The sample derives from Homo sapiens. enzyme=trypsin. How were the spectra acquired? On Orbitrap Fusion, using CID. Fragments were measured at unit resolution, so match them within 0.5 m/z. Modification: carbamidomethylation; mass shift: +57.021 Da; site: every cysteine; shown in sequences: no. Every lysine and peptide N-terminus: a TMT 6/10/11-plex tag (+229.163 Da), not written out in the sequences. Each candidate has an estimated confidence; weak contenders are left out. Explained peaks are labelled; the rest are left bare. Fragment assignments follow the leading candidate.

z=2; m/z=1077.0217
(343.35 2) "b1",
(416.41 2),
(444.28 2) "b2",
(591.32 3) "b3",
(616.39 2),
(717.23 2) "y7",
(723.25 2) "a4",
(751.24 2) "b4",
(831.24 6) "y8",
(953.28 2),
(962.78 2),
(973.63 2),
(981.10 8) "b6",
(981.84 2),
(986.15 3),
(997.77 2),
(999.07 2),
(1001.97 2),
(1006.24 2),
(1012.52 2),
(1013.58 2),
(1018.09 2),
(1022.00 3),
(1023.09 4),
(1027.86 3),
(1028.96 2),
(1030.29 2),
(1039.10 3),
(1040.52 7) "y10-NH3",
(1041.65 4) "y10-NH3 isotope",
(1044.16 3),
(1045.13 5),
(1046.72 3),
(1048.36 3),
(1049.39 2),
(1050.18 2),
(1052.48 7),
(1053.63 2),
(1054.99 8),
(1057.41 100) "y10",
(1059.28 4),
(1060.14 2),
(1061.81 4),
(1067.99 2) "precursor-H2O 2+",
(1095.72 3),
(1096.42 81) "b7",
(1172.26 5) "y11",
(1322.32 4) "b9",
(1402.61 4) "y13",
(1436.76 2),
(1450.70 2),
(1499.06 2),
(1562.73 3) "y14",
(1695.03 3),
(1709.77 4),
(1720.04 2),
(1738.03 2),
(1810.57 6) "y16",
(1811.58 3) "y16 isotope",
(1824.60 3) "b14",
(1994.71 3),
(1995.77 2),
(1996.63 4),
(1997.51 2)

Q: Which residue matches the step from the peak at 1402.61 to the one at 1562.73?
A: The two peaks differ by 160.12; this matches cysteine (C) with carbamidomethylation, residue mass 160.03.

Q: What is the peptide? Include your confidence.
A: LTFCTEDPENTSISPGR [near certain, 99%]

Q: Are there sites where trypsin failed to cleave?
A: Missed sites: 0.

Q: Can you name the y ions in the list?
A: y7, y8, y10, y11, y13, y14 and y16.